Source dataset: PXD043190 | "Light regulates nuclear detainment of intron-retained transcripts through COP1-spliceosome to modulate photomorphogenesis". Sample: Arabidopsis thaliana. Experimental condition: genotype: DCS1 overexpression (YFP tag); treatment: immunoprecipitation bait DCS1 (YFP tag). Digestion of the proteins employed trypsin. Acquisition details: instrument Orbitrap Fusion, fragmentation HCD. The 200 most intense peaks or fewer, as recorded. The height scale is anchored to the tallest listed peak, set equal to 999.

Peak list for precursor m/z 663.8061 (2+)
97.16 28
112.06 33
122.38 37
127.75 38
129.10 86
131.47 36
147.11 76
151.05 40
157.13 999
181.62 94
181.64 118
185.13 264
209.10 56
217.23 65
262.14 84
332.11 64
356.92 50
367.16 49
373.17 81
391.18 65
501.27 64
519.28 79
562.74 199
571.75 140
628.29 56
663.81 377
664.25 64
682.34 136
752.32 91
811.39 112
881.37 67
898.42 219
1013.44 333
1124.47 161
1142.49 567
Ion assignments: 147.11 is y_1 +K, 262.14 is y_2 +D, 391.18 is y_3 +E, 519.28 is y_4 +K, 682.34 is y_5 +Y, 811.39 is y_6 +E, 898.42 is y_7 +S, 1013.44 is y_8 +D, 1142.49 is y_9 +E, 571.75 is y_9²⁺, 628.29 is y_10²⁺ +I, 185.13 is b_2 +AI, 129.10 is y_1-H2O, 373.17 is y_3-H2O, 501.27 is y_4-H2O, 1124.47 is y_9-H2O, 562.74 is y_9-H2O²⁺, 157.13 is a_2, 663.81 is p²⁺, 332.11 is int EDS
Assignment: AIEDSEYKEDK [very strong]
Modified residues: none | Formula: C56H87N13O24 | Monoisotopic mass: 1325.5987 Da | Error: -0.8 ppm | Matched intensity: 83% | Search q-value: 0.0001 | Order taken from the database: none